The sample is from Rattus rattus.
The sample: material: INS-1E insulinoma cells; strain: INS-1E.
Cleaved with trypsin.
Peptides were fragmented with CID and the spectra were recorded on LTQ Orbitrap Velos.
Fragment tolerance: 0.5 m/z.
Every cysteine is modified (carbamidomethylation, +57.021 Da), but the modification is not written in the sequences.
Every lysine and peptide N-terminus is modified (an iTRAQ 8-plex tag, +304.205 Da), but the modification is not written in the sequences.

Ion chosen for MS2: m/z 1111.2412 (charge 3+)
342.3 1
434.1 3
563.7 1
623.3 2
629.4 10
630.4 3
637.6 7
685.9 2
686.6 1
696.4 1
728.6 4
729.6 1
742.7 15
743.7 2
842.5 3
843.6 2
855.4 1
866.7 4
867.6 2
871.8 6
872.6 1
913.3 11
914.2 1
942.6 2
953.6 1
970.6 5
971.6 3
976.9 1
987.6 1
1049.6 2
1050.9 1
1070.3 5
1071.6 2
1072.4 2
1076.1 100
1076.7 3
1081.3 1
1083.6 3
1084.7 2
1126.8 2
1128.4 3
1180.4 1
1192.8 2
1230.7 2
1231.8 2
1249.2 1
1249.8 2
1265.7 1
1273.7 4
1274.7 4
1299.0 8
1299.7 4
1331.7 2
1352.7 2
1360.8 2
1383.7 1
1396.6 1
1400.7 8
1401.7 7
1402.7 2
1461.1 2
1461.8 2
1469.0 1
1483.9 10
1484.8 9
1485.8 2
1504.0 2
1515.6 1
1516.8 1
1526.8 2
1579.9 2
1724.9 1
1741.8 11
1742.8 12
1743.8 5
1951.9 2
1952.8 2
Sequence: EKPYFPIP[+15.9949]EDCTFIQNVPLEDR, probability 65%
Measured neutral mass: 3330.702 Da
Peak labels:
742.7	b7²⁺
629.4	y5
1483.9	b7
1484.8	b7 isotope
1400.7	b18²⁺
637.6	b5²⁺
970.6	y8
1273.7	b5
728.6	y6
866.7	b2
1274.7	b5 isotope
630.4	y5 isotope
1083.6	y9
842.5	y7
971.6	y8 isotope
1084.7	y9 isotope
685.9	b6²⁺
867.6	b2 isotope
1331.7	y11
843.6	y7 isotope
729.6	y6 isotope